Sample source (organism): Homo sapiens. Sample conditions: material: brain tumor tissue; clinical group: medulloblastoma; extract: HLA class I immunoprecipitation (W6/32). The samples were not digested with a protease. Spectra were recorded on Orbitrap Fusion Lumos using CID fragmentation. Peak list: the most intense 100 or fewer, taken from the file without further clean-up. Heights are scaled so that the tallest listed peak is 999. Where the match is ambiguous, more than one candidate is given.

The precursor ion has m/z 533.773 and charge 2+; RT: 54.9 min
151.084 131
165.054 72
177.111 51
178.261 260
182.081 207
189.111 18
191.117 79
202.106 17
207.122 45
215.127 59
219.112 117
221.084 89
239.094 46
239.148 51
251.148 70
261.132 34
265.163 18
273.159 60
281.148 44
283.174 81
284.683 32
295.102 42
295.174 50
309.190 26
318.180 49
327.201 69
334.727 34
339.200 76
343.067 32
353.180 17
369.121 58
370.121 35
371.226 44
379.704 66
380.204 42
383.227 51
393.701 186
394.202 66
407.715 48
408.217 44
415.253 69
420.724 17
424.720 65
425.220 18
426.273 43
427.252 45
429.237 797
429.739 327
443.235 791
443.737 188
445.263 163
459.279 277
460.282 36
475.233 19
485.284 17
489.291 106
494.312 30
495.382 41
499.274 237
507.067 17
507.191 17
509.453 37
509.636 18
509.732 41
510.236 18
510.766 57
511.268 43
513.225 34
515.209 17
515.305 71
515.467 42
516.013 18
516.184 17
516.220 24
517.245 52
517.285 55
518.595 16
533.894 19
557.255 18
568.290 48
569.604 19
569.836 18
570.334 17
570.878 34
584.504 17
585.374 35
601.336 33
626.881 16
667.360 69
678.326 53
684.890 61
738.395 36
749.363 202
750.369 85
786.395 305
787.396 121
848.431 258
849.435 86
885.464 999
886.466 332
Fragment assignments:
885.464 b8+
443.235 b8++
886.466 b8+ 13C
786.395 b7+
848.431 y7+
182.081 y1+
749.363 y6+
443.737 b8++ 13C
393.701 b7++
787.396 b7+ 13C
219.112 b2+
849.435 y7+ 13C
750.369 y6+ 13C
191.117 a2+
251.148 int. HL
394.202 b7++ 13C
424.720 y7++
678.326 y5+
318.180 b3+
281.148 y2+
425.220 y7++ 13C
Match: FAVAM[+15.9949]HLVY
Match probability: 99%
Mods: oxidation on M5; Formula: C51H75N11O12S; Calculated mass: 1065.5317 Da; Matched intensity: 46%; Measured neutral mass: 1065.531 Da